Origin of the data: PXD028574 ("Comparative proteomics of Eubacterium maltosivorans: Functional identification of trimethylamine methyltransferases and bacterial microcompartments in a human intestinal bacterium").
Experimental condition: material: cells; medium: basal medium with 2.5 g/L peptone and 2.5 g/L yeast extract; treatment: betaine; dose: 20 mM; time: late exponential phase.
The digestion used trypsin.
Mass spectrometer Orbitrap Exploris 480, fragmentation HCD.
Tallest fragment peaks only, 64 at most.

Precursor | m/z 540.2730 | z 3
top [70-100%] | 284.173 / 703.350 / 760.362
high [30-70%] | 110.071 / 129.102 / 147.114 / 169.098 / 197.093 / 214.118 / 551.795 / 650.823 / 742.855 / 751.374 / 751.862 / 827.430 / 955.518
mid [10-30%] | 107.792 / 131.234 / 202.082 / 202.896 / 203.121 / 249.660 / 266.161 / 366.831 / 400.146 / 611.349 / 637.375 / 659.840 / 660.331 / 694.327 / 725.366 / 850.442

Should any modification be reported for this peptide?
No, none.

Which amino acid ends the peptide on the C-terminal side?
Lysine, i.e. K.

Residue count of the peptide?
14 residues.

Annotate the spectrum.
760.362 -> y13^2, 284.173 -> y2, 703.350 -> y12^2, 827.430 -> y7, 751.374 -> y13-H2O^2, 129.102 -> y1-H2O, 751.862 -> y13-NH3^2, 214.118 -> b2, 110.071 -> H immonium, 955.518 -> y8, 551.795 -> y9^2, 650.823 -> y11-H2O^2, 197.093 -> b2-NH3, 147.114 -> y1, 611.349 -> y5, 266.161 -> y2-H2O, 659.840 -> y11^2, 202.082 -> internal NS

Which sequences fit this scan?
1. VNSSEFKSEVLDHK - 99%

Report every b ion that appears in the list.
b2.